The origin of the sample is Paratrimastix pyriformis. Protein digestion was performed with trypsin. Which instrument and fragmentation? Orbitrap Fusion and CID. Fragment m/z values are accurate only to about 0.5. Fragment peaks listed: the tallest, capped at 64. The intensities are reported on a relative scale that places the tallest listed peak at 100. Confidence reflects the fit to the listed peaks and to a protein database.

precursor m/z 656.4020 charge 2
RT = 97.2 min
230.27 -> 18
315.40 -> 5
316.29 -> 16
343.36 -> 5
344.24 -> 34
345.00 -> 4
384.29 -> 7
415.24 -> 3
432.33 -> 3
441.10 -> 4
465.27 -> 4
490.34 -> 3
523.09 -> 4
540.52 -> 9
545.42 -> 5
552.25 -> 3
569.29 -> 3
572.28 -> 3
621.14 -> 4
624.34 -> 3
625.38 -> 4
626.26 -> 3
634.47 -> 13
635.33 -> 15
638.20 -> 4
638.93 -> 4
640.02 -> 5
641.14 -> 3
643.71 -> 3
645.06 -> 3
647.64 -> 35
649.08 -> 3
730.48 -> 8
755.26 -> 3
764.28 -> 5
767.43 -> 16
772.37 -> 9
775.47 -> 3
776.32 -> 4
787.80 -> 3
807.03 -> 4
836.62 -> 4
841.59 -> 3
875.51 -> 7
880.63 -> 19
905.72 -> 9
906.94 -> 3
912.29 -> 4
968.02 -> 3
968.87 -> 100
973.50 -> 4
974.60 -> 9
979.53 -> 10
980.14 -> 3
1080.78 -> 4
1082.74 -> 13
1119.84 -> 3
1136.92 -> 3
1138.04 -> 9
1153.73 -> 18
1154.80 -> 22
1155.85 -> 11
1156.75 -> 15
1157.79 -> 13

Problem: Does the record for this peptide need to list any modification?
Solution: Yes, the peptide carries a TMT 6/10/11-plex tag on the N-terminus.

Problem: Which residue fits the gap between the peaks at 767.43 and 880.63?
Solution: The residue matching the gap of 113.20 is leucine or isoleucine (L/I), residue mass 113.08.

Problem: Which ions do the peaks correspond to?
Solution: 316.29 is a1+ | 344.24 is b1+ | 415.24 is y4-NH3+ | 432.33 is y4+ | 540.52 is b3+ | 545.42 is y5+ | 647.64 is prec-H2O++ | 767.43 is b5+ | 772.37 is y7+ | 880.63 is b6+ | 968.87 is y9+ | 979.53 is b7+ | 1080.78 is b8+ | 1119.84 is b9-H2O+

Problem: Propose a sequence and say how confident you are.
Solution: [TMT6plex]-NPVNILVTGR
Conf.: firm

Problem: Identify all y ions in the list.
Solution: y4, y5, y7 and y9.

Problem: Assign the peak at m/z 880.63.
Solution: The m/z 880.63 peak is b6+, meaning the first 6 residues (NPVNIL), charge 1+.

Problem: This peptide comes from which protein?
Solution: Uncharacterized protein (PAPYR_1220, A0ABQ8UU40), residues 90 to 99.